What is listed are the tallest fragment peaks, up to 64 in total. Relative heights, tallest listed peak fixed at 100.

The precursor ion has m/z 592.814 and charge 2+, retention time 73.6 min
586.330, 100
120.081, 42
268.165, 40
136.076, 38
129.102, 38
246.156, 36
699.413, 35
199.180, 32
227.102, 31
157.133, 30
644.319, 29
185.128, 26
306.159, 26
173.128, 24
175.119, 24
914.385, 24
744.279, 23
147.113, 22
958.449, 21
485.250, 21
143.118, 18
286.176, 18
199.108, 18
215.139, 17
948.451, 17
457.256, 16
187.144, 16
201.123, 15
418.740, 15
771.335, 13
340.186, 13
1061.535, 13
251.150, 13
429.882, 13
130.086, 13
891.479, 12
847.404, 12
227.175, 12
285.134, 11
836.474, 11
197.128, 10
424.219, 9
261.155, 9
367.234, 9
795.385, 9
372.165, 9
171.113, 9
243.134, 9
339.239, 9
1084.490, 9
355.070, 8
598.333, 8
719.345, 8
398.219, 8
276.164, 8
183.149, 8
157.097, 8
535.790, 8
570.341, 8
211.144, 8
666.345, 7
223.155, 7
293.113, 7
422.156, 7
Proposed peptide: LLYEELYNK
Estimated confidence: probable, 90%
Calculated mass: 1183.6125 Da | Explained intensity: 18% | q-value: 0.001 | Organism: Homo sapiens | Stretches of unproven order: E5-L6
Ions assigned:
586.330, 100 ?
120.081, 42 ?
268.165, 40 ?
136.076, 38 Imm-Y
129.102, 38 y1-18
246.156, 36 ?
699.413, 35 ?
199.180, 32 a2
227.102, 31 ?
157.133, 30 ?
644.319, 29 ?
185.128, 26 ?
306.159, 26 ?
173.128, 24 ?
175.119, 24 ?
914.385, 24 ?
744.279, 23 ?
147.113, 22 y1
958.449, 21 y7
485.250, 21 ?
143.118, 18 ?
286.176, 18 ?
199.108, 18 ?
215.139, 17 ?
948.451, 17 ?
457.256, 16 ?
187.144, 16 ?
201.123, 15 ?
418.740, 15 ?
771.335, 13 ?
340.186, 13 ?
1061.535, 13 ?
251.150, 13 ?
429.882, 13 ?
130.086, 13 y1-17
891.479, 12 ?
847.404, 12 ?
227.175, 12 b2
285.134, 11 ?
836.474, 11 ?
197.128, 10 ?
424.219, 9 y3
261.155, 9 y2
367.234, 9 ?
795.385, 9 y6
372.165, 9 ?
171.113, 9 ?
243.134, 9 ?
339.239, 9 ?
1084.490, 9 ?
355.070, 8 ?
598.333, 8 ?
719.345, 8 ?
398.219, 8 ?
276.164, 8 ?
183.149, 8 ?
157.097, 8 ?
535.790, 8 ?
570.341, 8 ?
211.144, 8 ?
666.345, 7 y5
223.155, 7 ?
293.113, 7 ?
422.156, 7 ?

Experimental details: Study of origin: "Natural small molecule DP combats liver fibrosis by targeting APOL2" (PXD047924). Species of origin: Homo sapiens. Experimental condition: strain: LX-2; material: hepatic stellate cell lysate (in vitro labeling); comparison: 10 µM DP-PT probe versus 10 µM DP-PT probe plus 50 µM DP. The enzyme used for digestion was trypsin. Measured on Q Exactive (HCD).